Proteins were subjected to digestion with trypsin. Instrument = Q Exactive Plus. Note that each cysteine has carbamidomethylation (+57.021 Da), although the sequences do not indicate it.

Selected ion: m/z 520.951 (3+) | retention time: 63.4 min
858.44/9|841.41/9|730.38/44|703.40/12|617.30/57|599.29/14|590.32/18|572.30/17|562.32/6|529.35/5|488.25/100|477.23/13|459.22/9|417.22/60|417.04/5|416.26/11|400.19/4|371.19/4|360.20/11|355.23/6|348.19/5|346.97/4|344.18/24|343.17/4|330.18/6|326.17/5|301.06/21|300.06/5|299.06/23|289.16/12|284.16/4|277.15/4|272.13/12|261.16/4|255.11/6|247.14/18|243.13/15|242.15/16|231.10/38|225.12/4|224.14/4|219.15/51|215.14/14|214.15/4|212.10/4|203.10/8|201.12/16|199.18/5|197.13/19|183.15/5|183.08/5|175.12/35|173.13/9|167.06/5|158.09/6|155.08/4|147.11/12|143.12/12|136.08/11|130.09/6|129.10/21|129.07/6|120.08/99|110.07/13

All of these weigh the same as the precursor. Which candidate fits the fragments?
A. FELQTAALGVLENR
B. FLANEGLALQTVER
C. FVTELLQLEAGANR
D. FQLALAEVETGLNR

Pick C, FVTELLQLEAGANR. Matched ions (b and y): 2 for A, 2 for B, 13 for C and 2 for D.

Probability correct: 0.99
Assignments: Imm-F = 120.08; internal-AG = 129.07; y1-NH3 = 158.09; internal-VT-CO = 173.13; y1 = 175.12; internal-VT = 201.12; internal-TE-CO = 203.10; internal-LQ-CO = 214.15; internal-EL-CO = 215.14; a2 = 219.15; internal-EL-H2O = 225.12; internal-TE = 231.10; internal-LQ = 242.15; internal-EL = 243.13; b2 = 247.14; y2-NH3 = 272.13; y2 = 289.16; internal-TEL-H2O = 326.17; b3-H2O = 330.18; y3-NH3 = 343.17; internal-TEL = 344.18; b3 = 348.19; internal-LLQ = 355.23; y3 = 360.20; internal-QLE = 371.19; y4-NH3 = 400.19; y4 = 417.22; b4-H2O = 459.22; b4 = 477.23; y5 = 488.25; a5 = 562.32; b5-H2O = 572.30; b5 = 590.32; y6-H2O = 599.29; y6 = 617.30; b6 = 703.40; y7 = 730.38; y8-NH3 = 841.41; y8 = 858.44